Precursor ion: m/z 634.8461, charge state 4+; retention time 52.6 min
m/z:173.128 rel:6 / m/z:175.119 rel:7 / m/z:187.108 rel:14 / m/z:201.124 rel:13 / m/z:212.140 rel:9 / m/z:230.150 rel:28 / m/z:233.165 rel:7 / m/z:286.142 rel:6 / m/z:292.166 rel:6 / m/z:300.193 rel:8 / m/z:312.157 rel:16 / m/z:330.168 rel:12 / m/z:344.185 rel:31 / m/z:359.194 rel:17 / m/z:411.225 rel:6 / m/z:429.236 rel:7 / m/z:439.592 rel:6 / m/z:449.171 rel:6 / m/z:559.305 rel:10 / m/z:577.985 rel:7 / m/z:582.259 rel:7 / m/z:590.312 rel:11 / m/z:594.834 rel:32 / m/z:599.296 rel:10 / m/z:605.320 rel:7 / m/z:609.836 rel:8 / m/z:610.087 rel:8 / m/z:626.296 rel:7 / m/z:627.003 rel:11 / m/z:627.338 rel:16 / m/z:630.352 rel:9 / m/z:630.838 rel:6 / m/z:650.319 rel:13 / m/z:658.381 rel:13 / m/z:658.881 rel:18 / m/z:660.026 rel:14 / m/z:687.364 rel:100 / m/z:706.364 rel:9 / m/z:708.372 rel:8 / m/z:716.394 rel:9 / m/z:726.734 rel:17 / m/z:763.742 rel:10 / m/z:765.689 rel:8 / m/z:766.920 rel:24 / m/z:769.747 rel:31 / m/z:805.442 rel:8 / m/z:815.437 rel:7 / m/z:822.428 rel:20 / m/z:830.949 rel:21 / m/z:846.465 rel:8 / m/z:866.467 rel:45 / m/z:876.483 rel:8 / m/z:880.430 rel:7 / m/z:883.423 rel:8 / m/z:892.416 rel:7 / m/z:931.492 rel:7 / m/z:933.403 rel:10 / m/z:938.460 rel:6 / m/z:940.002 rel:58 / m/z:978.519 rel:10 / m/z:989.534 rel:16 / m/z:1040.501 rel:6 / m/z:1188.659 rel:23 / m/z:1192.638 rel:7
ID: TKESLVFAQTDKPIYKPGQMVR
Assignment confidence: almost certain
Mods: none; Mass error: +1.3 ppm; Matched intensity: 77%; Backbone bonds with an ion: 14 of 21; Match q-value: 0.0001; Order taken from the database: T1-K2, S4-L5, P13-I14, Y15-K16, G18-V21
Fragment ions:
m/z:173.128 rel:6 ann:internal SL-CO / m/z:175.119 rel:7 ann:y1 / m/z:187.108 rel:14 ann:unknown / m/z:201.124 rel:13 ann:internal SL / m/z:212.140 rel:9 ann:b2-H2O / m/z:230.150 rel:28 ann:b2 / m/z:233.165 rel:7 ann:unknown / m/z:286.142 rel:6 ann:unknown / m/z:292.166 rel:6 ann:internal YK / m/z:300.193 rel:8 ann:internal SLV / m/z:312.157 rel:16 ann:internal ESL-H2O / m/z:330.168 rel:12 ann:internal ESL / m/z:344.185 rel:31 ann:y6 2+ / m/z:359.194 rel:17 ann:b3 / m/z:411.225 rel:6 ann:unknown / m/z:429.236 rel:7 ann:internal ESLV / m/z:439.592 rel:6 ann:y11 3+ / m/z:449.171 rel:6 ann:unknown / m/z:559.305 rel:10 ann:b5 / m/z:577.985 rel:7 ann:y15 3+ / m/z:582.259 rel:7 ann:unknown / m/z:590.312 rel:11 ann:y5 / m/z:594.834 rel:32 ann:y10 2+ / m/z:599.296 rel:10 ann:unknown / m/z:605.320 rel:7 ann:unknown / m/z:609.836 rel:8 ann:unknown / m/z:610.087 rel:8 ann:unknown / m/z:626.296 rel:7 ann:unknown / m/z:627.003 rel:11 ann:y16 3+ / m/z:627.338 rel:16 ann:y16 3+ iso1 / m/z:630.352 rel:9 ann:precursor-H2O 4+ / m/z:630.838 rel:6 ann:unknown / m/z:650.319 rel:13 ann:unknown / m/z:658.381 rel:13 ann:b6 / m/z:658.881 rel:18 ann:y11 2+ / m/z:660.026 rel:14 ann:y17 3+ / m/z:687.364 rel:100 ann:y6 / m/z:706.364 rel:9 ann:unknown / m/z:708.372 rel:8 ann:unknown / m/z:716.394 rel:9 ann:y12 2+ / m/z:726.734 rel:17 ann:y19 3+ / m/z:763.742 rel:10 ann:unknown / m/z:765.689 rel:8 ann:unknown / m/z:766.920 rel:24 ann:y13 2+ / m/z:769.747 rel:31 ann:y20 3+ / m/z:805.442 rel:8 ann:b7 / m/z:815.437 rel:7 ann:unknown / m/z:822.428 rel:20 ann:y14-NH3 2+ / m/z:830.949 rel:21 ann:y14 2+ / m/z:846.465 rel:8 ann:unknown / m/z:866.467 rel:45 ann:y15 2+ / m/z:876.483 rel:8 ann:b8 / m/z:880.430 rel:7 ann:unknown / m/z:883.423 rel:8 ann:unknown / m/z:892.416 rel:7 ann:unknown / m/z:931.492 rel:7 ann:y16-NH3 2+ / m/z:933.403 rel:10 ann:unknown / m/z:938.460 rel:6 ann:unknown / m/z:940.002 rel:58 ann:y16 2+ / m/z:978.519 rel:10 ann:y8 / m/z:989.534 rel:16 ann:y17 2+ / m/z:1040.501 rel:6 ann:unknown / m/z:1188.659 rel:23 ann:y10 / m/z:1192.638 rel:7 ann:unknown

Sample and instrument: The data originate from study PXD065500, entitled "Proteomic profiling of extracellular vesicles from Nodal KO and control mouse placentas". Sample from Mus musculus. The digestion used trypsin. Measurements were performed with Orbitrap Fusion as the instrument.